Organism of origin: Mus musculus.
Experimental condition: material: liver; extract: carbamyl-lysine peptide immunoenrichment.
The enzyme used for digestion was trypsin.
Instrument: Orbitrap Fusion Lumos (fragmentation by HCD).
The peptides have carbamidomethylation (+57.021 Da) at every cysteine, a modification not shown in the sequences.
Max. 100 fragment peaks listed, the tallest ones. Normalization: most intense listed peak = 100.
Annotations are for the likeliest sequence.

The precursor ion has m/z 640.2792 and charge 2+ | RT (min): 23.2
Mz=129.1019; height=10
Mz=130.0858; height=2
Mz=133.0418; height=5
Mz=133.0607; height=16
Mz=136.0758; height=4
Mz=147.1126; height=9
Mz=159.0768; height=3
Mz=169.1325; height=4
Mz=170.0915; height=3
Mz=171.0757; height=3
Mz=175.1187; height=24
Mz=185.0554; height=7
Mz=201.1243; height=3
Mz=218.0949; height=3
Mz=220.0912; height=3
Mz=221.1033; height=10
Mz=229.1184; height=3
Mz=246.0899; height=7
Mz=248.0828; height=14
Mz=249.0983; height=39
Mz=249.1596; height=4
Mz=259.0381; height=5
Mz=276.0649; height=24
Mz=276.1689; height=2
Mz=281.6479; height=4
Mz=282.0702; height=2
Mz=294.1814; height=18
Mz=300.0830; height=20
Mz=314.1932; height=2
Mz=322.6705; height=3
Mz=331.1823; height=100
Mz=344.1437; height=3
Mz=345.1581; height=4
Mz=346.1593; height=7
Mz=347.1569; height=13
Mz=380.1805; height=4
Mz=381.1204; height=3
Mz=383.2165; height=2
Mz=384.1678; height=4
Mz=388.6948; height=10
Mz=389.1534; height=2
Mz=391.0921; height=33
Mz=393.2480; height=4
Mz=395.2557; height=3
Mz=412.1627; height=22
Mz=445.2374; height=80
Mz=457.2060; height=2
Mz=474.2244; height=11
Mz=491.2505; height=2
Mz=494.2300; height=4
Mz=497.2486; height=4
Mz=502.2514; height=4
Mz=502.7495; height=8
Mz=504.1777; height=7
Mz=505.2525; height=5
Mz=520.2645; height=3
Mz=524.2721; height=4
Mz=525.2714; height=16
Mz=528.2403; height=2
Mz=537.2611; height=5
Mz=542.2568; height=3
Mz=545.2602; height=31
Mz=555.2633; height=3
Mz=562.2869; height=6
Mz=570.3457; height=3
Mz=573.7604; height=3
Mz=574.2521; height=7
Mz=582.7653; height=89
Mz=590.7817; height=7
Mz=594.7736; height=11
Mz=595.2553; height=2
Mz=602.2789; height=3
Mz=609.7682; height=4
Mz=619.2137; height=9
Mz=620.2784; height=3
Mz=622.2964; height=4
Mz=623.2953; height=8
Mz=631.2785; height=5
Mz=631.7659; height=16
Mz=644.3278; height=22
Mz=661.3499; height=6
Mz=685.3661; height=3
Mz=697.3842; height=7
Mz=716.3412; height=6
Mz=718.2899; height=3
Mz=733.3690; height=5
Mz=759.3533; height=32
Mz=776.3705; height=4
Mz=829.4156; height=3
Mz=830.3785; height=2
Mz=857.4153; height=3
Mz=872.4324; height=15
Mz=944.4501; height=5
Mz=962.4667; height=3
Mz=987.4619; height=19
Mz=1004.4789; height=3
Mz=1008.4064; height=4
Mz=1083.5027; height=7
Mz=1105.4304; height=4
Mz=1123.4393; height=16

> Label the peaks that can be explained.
{"133.0418": "immonium C(cam)", "175.1187": "y1", "201.1243": "int DL-CO", "229.1184": "int DL", "276.0649": "b2", "314.1932": "y2-NH3", "322.6705": "y5-NH3(2+)", "331.1823": "y5(2+)", "344.1437": "int DLD", "380.1805": "y6-NH3(2+)", "388.6948": "y6(2+)", "391.0921": "b3", "445.2374": "y7(2+)", "474.2244": "y3-NH3", "491.2505": "y3", "502.7495": "y8(2+)", "504.1777": "b4", "545.2602": "y4-NH3", "562.2869": "y4", "573.7604": "y9-H2O(2+)", "574.2521": "y9-NH3(2+)", "582.7653": "y9(2+)", "631.2785": "precursor-H2O(2+)", "631.7659": "precursor-NH3(2+)", "644.3278": "y5-NH3", "661.3499": "y5", "759.3533": "y6-NH3", "872.4324": "y7-NH3", "987.4619": "y8-NH3", "1105.4304": "b9"}

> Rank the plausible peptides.
DCDLDVACRR
Assignment confidence: secure, 99%